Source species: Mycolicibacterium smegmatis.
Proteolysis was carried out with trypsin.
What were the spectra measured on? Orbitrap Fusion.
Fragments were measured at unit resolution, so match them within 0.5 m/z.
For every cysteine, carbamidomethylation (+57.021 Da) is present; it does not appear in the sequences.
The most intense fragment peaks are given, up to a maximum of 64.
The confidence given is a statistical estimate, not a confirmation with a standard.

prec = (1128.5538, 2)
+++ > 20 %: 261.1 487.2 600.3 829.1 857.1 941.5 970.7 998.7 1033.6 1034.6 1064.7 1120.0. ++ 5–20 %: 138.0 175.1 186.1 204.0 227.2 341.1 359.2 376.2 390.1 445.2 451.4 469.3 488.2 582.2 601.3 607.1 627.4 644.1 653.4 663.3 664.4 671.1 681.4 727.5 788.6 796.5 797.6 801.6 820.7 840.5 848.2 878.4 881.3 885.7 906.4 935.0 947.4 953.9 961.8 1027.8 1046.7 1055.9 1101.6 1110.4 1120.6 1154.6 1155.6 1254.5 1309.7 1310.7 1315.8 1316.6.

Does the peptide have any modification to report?
Modifications to report: none.

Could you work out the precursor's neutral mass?
2255.093 Da, the result of (m/z minus 1.00728) times 2.

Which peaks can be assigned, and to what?
186.1: y2-H2O
204.0: y2
261.1: y3
390.1: y4
445.2: b5
469.3: y5-H2O
487.2: y5
488.2: y5 M+1
582.2: y6-H2O
600.3: y6
601.3: y6 M+1
653.4: a7
663.3: b7-H2O
681.4: b7
788.6: y14²⁺
829.1: b15²⁺
857.1: y15²⁺
885.7: b16²⁺
906.4: y16²⁺
935.0: y17²⁺
941.5: y9
947.4: b9
970.7: y18²⁺
998.7: b18²⁺
1120.0: p-H2O²⁺
1309.7: y12
1310.7: y12 M+1
1315.8: b12
1316.6: b12 M+1

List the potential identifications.
NSDAGVHHEVLRPEDIPEGGK (confident, 99%)

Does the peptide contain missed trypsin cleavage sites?
There are none.

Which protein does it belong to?
ESX-1 secretion-associated protein EspK (MSMEG_0071, A0QNK1), residues 617 to 637; it is shared, with other genes numbering 1.